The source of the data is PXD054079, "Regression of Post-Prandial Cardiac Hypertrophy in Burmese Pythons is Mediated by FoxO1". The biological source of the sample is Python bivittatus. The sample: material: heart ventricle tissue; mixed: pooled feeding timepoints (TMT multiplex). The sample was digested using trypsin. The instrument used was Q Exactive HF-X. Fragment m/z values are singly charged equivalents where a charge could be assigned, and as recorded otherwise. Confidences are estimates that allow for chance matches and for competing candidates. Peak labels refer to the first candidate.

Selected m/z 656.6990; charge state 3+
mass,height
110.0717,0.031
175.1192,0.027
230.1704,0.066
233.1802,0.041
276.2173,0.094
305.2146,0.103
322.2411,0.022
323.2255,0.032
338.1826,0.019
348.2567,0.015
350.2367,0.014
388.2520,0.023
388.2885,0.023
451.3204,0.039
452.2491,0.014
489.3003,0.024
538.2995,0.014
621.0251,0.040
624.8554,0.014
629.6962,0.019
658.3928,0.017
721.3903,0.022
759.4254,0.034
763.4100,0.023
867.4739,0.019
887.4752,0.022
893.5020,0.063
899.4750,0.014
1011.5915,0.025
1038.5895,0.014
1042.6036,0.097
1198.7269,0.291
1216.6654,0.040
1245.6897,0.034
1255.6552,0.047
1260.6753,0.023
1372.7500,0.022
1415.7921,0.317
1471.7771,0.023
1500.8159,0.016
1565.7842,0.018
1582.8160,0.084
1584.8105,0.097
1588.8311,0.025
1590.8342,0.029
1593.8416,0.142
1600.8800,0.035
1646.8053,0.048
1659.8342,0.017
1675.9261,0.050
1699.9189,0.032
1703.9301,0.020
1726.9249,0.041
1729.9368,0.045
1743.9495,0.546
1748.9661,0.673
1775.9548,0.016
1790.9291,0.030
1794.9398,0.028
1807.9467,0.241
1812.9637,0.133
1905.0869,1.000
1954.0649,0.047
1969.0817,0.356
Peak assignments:
- 451.3204: y1
- 893.5020: y6
- 1415.7921: y11
- 452.2491: b1
- 721.3903: b4
- 538.2995: b7++
- 489.3003: b2-CH4SO
- 1011.5915: b7-CH4SO
- 305.2146: intact tag
Proposed peptide: (+304.21)-M(+15.99)TPAPTRPSGSNK(+304.21) (90%)
PTMs: a TMTpro tag on the N-terminus, oxidation on M1 and a TMTpro tag on K13
Error: -0.2 ppm
Intensity explained: 11%
Precursor neutral mass: 1967.075 Da